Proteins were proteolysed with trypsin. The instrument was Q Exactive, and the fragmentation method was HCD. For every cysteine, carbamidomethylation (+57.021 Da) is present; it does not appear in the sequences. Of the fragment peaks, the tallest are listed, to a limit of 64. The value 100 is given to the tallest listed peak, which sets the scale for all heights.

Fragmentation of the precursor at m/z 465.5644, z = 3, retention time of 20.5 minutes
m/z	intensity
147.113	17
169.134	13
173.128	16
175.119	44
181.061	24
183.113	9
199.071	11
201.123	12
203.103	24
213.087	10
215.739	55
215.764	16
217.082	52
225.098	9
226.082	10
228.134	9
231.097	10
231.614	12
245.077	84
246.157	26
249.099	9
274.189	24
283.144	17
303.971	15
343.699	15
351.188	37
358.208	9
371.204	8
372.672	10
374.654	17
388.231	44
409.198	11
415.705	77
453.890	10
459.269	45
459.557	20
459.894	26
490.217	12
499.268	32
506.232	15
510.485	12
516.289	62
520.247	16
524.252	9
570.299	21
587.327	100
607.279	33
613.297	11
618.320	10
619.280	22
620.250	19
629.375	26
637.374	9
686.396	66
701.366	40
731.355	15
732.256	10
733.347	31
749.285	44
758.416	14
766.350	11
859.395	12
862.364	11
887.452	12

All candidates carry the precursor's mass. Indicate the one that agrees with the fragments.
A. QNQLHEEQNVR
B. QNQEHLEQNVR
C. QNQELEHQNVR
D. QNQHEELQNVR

The answer is D. Match counts for b and y ions: 4 for A, 5 for B, 5 for C and 7 for D.

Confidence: almost certain, 99%
Labelled peaks: 175.119 [y1], 225.098 [b2-H2O], 226.082 [b2-NH3], 274.189 [y2], 371.204 [y3-NH3], 374.654 [b6-H2O 2+], 388.231 [y3], 459.557 [parent-H2O 3+], 459.894 [parent-NH3 3+], 490.217 [b4-H2O], 499.268 [y4-NH3], 516.289 [y4], 629.375 [y5], 749.285 [b6-NH3], 758.416 [y6], 862.364 [b7-NH3], 887.452 [y7]